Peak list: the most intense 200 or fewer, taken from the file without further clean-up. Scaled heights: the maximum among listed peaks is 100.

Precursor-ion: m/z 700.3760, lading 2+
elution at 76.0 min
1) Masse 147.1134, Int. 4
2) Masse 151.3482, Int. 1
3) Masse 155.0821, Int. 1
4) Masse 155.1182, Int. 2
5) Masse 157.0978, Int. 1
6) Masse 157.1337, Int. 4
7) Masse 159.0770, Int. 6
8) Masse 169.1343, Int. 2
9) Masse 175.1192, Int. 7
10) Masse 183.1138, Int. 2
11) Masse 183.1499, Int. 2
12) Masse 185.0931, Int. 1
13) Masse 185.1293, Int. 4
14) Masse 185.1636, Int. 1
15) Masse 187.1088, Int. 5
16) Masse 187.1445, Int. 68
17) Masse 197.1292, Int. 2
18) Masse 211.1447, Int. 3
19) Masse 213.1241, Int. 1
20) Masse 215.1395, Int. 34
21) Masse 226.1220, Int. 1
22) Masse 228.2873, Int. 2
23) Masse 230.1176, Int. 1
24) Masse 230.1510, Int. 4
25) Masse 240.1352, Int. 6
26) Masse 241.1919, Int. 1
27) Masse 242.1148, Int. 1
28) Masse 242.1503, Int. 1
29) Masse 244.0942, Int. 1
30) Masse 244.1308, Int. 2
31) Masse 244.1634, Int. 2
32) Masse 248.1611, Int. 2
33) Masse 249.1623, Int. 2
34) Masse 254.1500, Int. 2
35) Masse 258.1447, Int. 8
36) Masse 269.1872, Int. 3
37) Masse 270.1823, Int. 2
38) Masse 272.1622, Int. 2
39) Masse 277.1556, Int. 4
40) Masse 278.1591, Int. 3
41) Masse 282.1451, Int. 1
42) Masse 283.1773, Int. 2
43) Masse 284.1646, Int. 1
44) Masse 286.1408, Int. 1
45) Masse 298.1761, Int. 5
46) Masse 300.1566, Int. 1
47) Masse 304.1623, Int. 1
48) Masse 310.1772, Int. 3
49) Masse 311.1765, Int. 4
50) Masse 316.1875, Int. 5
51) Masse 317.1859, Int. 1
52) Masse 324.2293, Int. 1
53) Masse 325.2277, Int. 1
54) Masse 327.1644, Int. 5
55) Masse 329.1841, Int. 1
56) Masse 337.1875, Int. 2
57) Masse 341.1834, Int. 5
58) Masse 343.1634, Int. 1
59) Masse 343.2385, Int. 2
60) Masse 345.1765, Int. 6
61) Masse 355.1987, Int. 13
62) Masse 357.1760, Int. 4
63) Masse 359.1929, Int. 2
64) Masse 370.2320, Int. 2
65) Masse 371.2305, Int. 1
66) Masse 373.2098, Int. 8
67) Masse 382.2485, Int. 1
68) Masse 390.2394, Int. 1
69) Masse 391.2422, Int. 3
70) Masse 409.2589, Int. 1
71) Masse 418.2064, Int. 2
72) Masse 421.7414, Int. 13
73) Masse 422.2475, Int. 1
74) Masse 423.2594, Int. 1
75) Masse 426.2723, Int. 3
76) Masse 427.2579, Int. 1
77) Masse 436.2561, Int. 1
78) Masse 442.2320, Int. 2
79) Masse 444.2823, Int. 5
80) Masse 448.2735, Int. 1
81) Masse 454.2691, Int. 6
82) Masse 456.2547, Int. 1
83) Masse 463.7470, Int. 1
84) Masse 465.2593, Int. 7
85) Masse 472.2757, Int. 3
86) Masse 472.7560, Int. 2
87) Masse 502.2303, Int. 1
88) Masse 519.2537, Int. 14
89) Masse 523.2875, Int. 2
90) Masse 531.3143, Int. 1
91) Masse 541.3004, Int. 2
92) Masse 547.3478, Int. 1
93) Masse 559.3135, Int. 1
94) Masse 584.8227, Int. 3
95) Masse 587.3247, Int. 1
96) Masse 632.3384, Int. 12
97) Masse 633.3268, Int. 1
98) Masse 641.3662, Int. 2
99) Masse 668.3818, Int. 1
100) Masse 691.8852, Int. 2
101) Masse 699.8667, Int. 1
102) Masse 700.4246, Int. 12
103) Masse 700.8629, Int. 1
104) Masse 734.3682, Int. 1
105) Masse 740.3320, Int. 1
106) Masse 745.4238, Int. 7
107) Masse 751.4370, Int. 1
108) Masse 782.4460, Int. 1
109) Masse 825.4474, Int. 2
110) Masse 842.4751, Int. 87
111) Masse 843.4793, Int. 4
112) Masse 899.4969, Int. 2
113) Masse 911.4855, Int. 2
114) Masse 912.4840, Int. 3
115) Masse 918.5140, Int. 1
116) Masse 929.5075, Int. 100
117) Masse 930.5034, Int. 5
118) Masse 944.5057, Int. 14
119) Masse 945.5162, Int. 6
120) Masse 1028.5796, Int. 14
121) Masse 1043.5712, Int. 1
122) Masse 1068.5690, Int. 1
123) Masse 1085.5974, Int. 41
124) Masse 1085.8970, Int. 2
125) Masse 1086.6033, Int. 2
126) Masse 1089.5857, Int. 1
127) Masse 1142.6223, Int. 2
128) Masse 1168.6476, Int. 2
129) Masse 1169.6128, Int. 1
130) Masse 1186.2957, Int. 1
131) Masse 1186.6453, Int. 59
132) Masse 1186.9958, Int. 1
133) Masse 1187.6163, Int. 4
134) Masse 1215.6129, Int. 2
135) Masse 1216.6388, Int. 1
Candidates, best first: {"ALGDVPLTEETVR": "very likely, 90%"}
PTMs: none; Elemental formula: C60H102N16O22; Calculated mass: 1398.7355 Da; Precursor mass error: +1.4 ppm; Share of listed intensity explained: 7%; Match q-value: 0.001; Precursor neutral mass: 1398.737 Da
Assignments: y1 +R = 175.12, y5 = 633.33, y6 +T = 734.37, y8 +PL = 944.51, y8++ = 472.76, y9 +V = 1043.57, y11 +GD = 1215.61, b2 +AL = 185.13, b3 +G = 242.15, b4 +D = 357.18, y8-H2O++ = 463.75, a2 = 157.13, a4 = 329.18, y8 13C = 945.52
Looks chimeric with: TLTGVSPLITNER (2+), giving b2 = 215.14, y2 = 304.16, b3 = 316.19, b4 = 373.21, y3 = 418.21, b5 = 472.28, y4 = 519.25, y5 = 632.34, y6 = 745.42, y7 = 842.48, y8 = 929.51, y9 = 1028.58, y10 = 1085.60, y11 = 1186.65

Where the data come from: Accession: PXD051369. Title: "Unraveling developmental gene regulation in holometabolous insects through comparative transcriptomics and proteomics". Origin (species): Bombyx mori. The sample: material: whole animal; time: pupa, day 3 post-pupation; stage: pupa. Digestion enzyme: trypsin. Fragment spectra were generated by HCD and measured on Orbitrap Exploris 480.